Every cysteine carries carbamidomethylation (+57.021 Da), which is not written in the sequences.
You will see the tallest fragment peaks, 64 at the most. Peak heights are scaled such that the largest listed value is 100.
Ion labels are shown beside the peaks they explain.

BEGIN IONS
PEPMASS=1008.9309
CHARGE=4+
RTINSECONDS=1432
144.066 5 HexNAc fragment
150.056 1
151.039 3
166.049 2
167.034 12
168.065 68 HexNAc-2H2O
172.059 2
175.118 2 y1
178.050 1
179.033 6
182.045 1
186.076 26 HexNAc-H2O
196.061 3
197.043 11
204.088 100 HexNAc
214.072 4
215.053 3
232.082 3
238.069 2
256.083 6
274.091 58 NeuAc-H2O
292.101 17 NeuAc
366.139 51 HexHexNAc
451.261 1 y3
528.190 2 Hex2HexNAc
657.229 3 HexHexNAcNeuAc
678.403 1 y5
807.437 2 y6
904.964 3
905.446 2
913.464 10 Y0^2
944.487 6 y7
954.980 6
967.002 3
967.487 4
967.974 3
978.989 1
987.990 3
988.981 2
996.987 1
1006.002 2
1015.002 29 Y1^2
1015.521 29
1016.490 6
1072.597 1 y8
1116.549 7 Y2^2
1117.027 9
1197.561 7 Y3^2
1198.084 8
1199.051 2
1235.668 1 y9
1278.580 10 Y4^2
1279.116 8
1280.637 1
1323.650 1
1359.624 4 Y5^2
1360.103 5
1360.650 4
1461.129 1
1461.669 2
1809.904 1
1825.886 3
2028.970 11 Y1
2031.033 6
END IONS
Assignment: FLN[Glycan:HexNAc4Hex5NeuAc2]ESYKHEQVYIR at M+2
Probability correct: 90%
Modifications: an N-glycan of composition HexNAc4Hex5NeuAc2 on N3
Formula: C168H260N28O85
Theoretical neutral mass: 4029.6883 Da
Intensity explained: 71%
Cleavages seen: 7 of 13
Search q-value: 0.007
Observed mass: 4031.694 Da (M+2 peak)
Residues whose order the peaks leave open: F1-S5, Q10-V11, Y12-I13

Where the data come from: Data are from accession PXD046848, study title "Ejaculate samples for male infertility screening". This sample is of Homo sapiens origin. The sample: material: whole ejaculate; clinical group: healthy normozoospermic fertile. Digestion enzyme: trypsin. Instrument = Q Exactive HF.